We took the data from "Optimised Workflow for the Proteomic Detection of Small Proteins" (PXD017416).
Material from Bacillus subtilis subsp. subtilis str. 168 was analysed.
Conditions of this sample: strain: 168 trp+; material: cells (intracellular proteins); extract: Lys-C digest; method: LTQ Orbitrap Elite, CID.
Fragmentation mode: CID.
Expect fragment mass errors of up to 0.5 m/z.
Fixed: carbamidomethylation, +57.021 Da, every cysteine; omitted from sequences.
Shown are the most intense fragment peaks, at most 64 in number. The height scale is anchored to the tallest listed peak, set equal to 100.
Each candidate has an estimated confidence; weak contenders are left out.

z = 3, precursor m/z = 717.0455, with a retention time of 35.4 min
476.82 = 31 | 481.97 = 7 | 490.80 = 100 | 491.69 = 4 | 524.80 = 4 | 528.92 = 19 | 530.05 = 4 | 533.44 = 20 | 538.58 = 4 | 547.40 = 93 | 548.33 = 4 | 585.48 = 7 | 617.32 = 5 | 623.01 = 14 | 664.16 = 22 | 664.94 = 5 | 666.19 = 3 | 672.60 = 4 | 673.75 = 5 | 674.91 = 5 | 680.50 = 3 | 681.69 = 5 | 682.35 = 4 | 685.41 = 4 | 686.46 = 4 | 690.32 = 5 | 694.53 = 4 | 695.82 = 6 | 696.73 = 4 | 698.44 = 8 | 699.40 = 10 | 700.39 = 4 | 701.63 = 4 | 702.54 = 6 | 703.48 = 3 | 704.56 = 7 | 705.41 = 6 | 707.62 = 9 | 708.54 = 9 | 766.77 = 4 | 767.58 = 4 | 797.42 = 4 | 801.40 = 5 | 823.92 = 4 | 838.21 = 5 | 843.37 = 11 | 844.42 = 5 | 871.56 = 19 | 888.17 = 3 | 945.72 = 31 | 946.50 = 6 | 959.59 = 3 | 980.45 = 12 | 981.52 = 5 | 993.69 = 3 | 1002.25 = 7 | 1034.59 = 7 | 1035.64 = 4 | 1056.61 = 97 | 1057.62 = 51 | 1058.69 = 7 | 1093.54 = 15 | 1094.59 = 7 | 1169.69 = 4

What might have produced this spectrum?
NNREISEHIPSAALIEDIK
Probability correct: 0.99

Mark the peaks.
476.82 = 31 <?> | 481.97 = 7 <?> | 490.80 = 100 <b8²⁺> | 491.69 = 4 <?> | 524.80 = 4 <?> | 528.92 = 19 <y10²⁺> | 530.05 = 4 <?> | 533.44 = 20 <?> | 538.58 = 4 <?> | 547.40 = 93 <b9²⁺> | 548.33 = 4 <?> | 585.48 = 7 <y11²⁺> | 617.32 = 5 <y5> | 623.01 = 14 <?> | 664.16 = 22 <?> | 664.94 = 5 <?> | 666.19 = 3 <?> | 672.60 = 4 <?> | 673.75 = 5 <?> | 674.91 = 5 <?> | 680.50 = 3 <?> | 681.69 = 5 <?> | 682.35 = 4 <?> | 685.41 = 4 <?> | 686.46 = 4 <?> | 690.32 = 5 <?> | 694.53 = 4 <?> | 695.82 = 6 <?> | 696.73 = 4 <?> | 698.44 = 8 <?> | 699.40 = 10 <?> | 700.39 = 4 <?> | 701.63 = 4 <?> | 702.54 = 6 <?> | 703.48 = 3 <?> | 704.56 = 7 <?> | 705.41 = 6 <?> | 707.62 = 9 <?> | 708.54 = 9 <?> | 766.77 = 4 <?> | 767.58 = 4 <?> | 797.42 = 4 <?> | 801.40 = 5 <y7> | 823.92 = 4 <?> | 838.21 = 5 <?> | 843.37 = 11 <b7> | 844.42 = 5 <b7 isotope> | 871.56 = 19 <?> | 888.17 = 3 <?> | 945.72 = 31 <b17²⁺> | 946.50 = 6 <?> | 959.59 = 3 <y9> | 980.45 = 12 <b8> | 981.52 = 5 <b8 isotope> | 993.69 = 3 <?> | 1002.25 = 7 <?> | 1034.59 = 7 <?> | 1035.64 = 4 <?> | 1056.61 = 97 <y10> | 1057.62 = 51 <y10 isotope> | 1058.69 = 7 <?> | 1093.54 = 15 <b9> | 1094.59 = 7 <b9 isotope> | 1169.69 = 4 <y11>